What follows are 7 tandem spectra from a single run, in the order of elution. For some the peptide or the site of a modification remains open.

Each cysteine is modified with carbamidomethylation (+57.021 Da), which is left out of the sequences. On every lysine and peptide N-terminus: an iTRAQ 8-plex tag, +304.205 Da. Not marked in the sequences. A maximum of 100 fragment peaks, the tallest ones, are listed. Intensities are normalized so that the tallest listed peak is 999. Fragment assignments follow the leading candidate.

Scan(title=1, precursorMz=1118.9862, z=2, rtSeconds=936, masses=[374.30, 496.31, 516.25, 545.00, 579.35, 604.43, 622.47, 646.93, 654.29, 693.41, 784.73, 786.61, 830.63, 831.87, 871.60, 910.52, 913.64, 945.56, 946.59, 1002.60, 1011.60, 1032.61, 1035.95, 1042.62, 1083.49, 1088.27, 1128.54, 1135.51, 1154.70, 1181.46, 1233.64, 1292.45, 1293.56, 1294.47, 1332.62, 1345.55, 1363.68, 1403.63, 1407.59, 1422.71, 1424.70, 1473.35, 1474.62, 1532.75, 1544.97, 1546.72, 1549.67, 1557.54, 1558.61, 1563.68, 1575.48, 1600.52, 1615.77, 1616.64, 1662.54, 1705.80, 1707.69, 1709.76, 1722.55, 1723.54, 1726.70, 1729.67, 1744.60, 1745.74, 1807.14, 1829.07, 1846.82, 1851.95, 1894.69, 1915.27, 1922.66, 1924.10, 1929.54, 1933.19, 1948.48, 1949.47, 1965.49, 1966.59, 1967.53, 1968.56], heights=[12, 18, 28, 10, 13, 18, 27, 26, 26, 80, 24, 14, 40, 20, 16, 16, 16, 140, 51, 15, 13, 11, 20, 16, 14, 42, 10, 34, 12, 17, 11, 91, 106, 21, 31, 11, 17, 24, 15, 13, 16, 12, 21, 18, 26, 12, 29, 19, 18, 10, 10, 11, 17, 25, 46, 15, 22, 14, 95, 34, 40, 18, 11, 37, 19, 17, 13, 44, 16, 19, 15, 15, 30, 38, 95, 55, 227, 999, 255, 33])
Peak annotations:
| m/z | ion |
|---|---|
| 516.25 | y4 |
| 1292.45 | y12 |
| 646.93 | y12^2+ |
| 622.47 | b3 +STE |
| 693.41 | b4 +A |
| 830.63 | b5 +H |
| 945.56 | b6 +D |
| 1549.67 | b12 |
| 1965.49 | b16 |
| 1726.70 | y16-H2O |
| 1332.62 | b10-H2O |
| 1403.63 | b11-H2O |
| 946.59 | b6 M+1 |
Best hit: STEAHDGTCSAQGDEDPR
Estimated confidence: 0.99
Alternatives: nothing close

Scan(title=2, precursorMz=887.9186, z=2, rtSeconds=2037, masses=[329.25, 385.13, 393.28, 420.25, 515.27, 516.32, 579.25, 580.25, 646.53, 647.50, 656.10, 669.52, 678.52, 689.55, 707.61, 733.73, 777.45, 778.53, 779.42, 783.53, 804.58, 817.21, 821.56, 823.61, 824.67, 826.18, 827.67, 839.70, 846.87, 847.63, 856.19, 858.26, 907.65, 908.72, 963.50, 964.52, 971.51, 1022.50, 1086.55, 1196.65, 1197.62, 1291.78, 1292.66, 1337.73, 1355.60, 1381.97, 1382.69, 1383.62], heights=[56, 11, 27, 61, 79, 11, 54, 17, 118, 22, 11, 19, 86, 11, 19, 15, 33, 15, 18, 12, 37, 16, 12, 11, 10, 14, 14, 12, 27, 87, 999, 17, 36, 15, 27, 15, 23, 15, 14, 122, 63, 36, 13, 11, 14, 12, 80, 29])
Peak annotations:
| m/z | ion |
|---|---|
| 393.28 | y3 +M(ox)AR |
| 579.25 | y5 +AD |
| 971.51 | y8 +YND |
| 678.52 | y11^2+ +IRD |
| 420.25 | b1 +D |
| 804.58 | b4 +IRD |
| 1196.65 | b7 +YND |
| 1382.69 | b9 +AD |
| 515.27 | b2-H2O |
| 516.32 | b2-H2O M+1 |
| 580.25 | y5 M+1 |
| 1197.62 | b7 M+1 |
| 1383.62 | b9 M+1 |
Best hit: DIRDYNDADM(ox)AR
Estimated confidence: 0.90
Alternatives: nothing close

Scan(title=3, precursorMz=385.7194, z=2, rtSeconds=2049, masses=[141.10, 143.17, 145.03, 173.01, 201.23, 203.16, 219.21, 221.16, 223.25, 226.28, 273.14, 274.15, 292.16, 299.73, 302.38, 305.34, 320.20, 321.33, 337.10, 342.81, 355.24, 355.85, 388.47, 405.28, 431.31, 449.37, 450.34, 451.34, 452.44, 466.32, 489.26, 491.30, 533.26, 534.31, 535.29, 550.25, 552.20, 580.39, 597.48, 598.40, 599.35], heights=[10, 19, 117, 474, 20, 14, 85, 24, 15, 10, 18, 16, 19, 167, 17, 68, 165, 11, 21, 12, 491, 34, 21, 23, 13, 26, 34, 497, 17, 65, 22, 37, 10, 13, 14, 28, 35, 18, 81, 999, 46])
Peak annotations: -
Best hit: unassigned

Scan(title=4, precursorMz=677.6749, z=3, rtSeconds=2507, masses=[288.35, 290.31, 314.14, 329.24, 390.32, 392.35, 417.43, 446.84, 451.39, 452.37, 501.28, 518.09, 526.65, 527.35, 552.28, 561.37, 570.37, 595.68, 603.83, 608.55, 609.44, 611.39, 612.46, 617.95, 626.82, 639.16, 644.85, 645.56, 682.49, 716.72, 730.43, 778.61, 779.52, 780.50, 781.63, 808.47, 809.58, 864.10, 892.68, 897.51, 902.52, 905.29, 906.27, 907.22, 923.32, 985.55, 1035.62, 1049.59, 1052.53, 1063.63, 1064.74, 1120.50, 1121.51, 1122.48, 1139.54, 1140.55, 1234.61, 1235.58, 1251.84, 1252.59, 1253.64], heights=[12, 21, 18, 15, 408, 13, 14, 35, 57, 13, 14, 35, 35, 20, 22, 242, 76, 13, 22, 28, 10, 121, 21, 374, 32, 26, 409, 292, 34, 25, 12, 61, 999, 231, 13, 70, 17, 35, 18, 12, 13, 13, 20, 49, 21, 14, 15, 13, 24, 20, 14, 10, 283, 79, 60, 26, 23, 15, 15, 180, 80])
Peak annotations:
| m/z | ion |
|---|---|
| 611.39 | y2 +CK |
| 682.49 | y3 +A |
| 779.52 | y4 +P |
| 390.32 | y4^2+ |
| 446.84 | y5^2+ +L |
| 808.47 | b5 |
| 1052.53 | b7 +DE |
| 1139.54 | b8 +S |
| 570.37 | b8^2+ |
| 1252.59 | b9 +L |
| 626.82 | b9^2+ |
| 1121.51 | b8-H2O |
| 561.37 | b8-H2O^2+ |
| 1234.61 | b9-H2O |
| 617.95 | b9-H2O^2+ |
| 809.58 | b5 M+1 |
| 1122.48 | b8-H2O M+1 |
| 1140.55 | b8 M+1 |
| 1235.58 | b9-H2O M+1 |
| 1253.64 | b9 M+1 |
Best hit: SSEAEDESLPACK
Estimated confidence: 0.99
Alternatives: nothing close

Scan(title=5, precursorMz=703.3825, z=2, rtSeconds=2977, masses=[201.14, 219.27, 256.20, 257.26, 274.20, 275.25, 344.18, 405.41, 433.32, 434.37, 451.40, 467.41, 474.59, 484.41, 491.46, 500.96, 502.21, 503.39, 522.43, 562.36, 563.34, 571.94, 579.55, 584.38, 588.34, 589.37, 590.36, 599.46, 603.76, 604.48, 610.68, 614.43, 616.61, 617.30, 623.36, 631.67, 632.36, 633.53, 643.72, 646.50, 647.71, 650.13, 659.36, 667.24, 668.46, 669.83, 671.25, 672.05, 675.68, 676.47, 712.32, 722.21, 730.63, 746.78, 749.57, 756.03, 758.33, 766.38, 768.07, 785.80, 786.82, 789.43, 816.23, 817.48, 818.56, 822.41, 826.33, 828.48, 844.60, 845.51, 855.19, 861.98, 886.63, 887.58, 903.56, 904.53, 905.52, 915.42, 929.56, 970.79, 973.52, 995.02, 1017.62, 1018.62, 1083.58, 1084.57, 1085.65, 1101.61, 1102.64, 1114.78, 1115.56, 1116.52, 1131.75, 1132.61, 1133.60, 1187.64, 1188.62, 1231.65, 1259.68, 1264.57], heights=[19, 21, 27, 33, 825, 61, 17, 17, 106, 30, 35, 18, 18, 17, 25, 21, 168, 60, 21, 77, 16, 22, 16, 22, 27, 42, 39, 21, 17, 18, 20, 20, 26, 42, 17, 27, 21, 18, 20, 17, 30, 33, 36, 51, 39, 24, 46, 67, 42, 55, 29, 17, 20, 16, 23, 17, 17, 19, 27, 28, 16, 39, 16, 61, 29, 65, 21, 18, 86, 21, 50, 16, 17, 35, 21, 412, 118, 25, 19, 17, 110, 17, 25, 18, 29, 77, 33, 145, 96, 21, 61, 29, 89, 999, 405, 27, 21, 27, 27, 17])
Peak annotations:
| m/z | ion |
|---|---|
| 274.20 | y2 +VR |
| 502.21 | y4 +ID |
| 617.30 | y5 +D |
| 844.60 | y7 +NL |
| 973.52 | y8 +E |
| 433.32 | b1 +Q |
| 562.36 | b2 +E |
| 676.47 | b3 +N |
| 789.43 | b4 +L |
| 904.53 | b5 +D |
| 1017.62 | b6 +I |
| 1132.61 | b7 +D |
| 1231.65 | b8 +V |
| 256.20 | y2-H2O |
| 257.26 | y2-NH3 |
| 659.36 | b3-NH3 |
| 1115.56 | b7-NH3 |
| 434.37 | b1 M+1 |
| 503.39 | y4 M+1 |
| 563.34 | b2 M+1 |
| 845.51 | y7 M+1 |
| 905.52 | b5 M+1 |
| 1018.62 | b6 M+1 |
| 1116.52 | b7-NH3 M+1 |
| 1133.60 | b7 M+1 |
Best hit: QENLDIDVR
Estimated confidence: 0.99
Alternatives: nothing close

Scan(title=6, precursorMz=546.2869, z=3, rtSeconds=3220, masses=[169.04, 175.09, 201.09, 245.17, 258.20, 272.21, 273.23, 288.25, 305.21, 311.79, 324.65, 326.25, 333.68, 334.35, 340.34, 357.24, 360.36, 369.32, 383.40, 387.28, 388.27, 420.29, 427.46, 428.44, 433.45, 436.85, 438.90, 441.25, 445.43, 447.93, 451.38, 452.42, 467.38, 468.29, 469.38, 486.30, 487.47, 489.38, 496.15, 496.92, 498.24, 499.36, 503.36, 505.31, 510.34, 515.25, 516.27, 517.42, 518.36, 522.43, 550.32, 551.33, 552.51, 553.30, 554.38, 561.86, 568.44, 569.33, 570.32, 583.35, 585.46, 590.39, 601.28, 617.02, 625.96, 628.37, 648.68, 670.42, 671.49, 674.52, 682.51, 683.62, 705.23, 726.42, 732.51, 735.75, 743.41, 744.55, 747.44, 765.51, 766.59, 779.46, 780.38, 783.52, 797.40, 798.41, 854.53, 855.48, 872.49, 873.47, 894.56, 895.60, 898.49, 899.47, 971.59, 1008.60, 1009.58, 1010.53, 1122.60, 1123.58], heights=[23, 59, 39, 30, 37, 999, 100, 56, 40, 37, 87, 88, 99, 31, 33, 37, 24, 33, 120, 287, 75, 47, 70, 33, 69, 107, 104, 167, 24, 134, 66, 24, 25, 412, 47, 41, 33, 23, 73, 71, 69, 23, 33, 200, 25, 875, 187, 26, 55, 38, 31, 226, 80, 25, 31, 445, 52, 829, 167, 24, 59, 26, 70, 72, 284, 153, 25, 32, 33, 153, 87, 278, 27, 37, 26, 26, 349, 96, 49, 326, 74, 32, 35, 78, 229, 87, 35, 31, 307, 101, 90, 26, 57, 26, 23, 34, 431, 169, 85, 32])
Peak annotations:
| m/z | ion |
|---|---|
| 175.09 | y1 +R |
| 272.21 | y2 +P |
| 387.28 | y3 +D |
| 515.25 | y4 +Q |
| 628.37 | y5 +L |
| 743.41 | y6 +D |
| 872.49 | y7 +E |
| 436.85 | y7^2+ |
| 971.59 | y8 +V |
| 486.30 | y8^2+ |
| 585.46 | y10^2+ +TP |
| 468.29 | b1 +Y |
| 569.33 | b2 +T |
| 333.68 | b3^2+ +P |
| 765.51 | b4 +V |
| 383.40 | b4^2+ |
| 894.56 | b5 +E |
| 447.93 | b5^2+ |
| 1009.58 | b6 +D |
| 505.31 | b6^2+ |
| 1122.60 | b7 +L |
| 561.86 | b7^2+ |
| 625.96 | b8^2+ +Q |
| 683.62 | b9^2+ +D |
| 498.24 | y4-NH3 |
| 551.33 | b2-H2O |
| 747.44 | b4-H2O |
| 438.90 | b5-H2O^2+ |
| 674.52 | b9-H2O^2+ |
| 388.27 | y3 M+1 |
| 469.38 | b1 M+1 |
| 499.36 | y4-NH3 M+1 |
| 516.27 | y4 M+1 |
| 552.51 | b2-H2O M+1 |
| 570.32 | b2 M+1 |
| 744.55 | y6 M+1 |
| 766.59 | b4 M+1 |
| 873.47 | y7 M+1 |
| 895.60 | b5 M+1 |
| 1010.53 | b6 M+1 |
| 1123.58 | b7 M+1 |
Best hit: YTPVEDLQDPR
Estimated confidence: 0.99
Alternatives: nothing close

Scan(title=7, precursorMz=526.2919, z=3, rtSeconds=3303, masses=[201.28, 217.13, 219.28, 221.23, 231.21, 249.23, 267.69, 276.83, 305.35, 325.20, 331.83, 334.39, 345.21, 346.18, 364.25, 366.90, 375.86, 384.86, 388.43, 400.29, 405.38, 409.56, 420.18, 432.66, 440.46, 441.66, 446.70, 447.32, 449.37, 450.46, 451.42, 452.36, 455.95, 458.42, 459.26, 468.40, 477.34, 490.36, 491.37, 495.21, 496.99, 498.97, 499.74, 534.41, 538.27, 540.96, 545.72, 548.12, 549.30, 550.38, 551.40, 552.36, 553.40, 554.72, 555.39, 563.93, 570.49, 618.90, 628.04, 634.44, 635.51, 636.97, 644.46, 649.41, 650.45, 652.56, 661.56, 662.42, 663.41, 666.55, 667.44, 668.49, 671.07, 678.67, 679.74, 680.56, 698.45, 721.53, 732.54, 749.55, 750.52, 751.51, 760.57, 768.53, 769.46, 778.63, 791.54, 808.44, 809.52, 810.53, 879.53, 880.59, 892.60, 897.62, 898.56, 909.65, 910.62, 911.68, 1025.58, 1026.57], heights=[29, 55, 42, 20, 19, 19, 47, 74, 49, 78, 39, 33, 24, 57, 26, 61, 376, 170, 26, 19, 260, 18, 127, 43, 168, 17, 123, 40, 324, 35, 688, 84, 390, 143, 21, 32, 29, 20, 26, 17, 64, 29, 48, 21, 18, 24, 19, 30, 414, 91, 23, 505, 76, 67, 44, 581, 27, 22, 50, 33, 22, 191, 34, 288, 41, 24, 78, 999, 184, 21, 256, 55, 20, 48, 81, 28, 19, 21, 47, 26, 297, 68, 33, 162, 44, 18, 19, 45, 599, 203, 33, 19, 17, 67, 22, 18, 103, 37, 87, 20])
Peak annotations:
| m/z | ion |
|---|---|
| 451.42 | y1 +K |
| 552.36 | y2 +T |
| 667.44 | y3 +D |
| 768.53 | y4 +T |
| 384.86 | y4^2+ |
| 458.42 | y5^2+ +F |
| 420.18 | b1 +D |
| 549.30 | b2 +E |
| 662.42 | b3 +L |
| 809.52 | b4 +F |
| 405.38 | b4^2+ |
| 910.62 | b5 +T |
| 455.95 | b5^2+ |
| 1025.58 | b6 +D |
| 563.93 | b7^2+ +T |
| 534.41 | y2-H2O |
| 649.41 | y3-H2O |
| 750.52 | y4-H2O |
| 375.86 | y4-H2O^2+ |
| 449.37 | y5-H2O^2+ |
| 446.70 | b5-H2O^2+ |
| 634.44 | a3 |
| 452.36 | y1 M+1 |
| 550.38 | b2 M+1 |
| 553.40 | y2 M+1 |
| 663.41 | b3 M+1 |
| 668.49 | y3 M+1 |
| 769.46 | y4 M+1 |
| 810.53 | b4 M+1 |
| 911.68 | b5 M+1 |
| 1026.57 | b6 M+1 |
Best hit: DELFTDTK
Estimated confidence: 0.99
Alternatives: nothing close

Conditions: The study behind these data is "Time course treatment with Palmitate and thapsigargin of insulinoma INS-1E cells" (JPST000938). Sample species: Rattus rattus. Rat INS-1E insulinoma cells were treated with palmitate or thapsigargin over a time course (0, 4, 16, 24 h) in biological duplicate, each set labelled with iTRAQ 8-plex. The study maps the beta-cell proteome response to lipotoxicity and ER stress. The peptides result from digestion with trypsin. Precursors were fragmented using CID; instrument: LTQ Orbitrap Velos. Fragment tolerance: 0.5 m/z.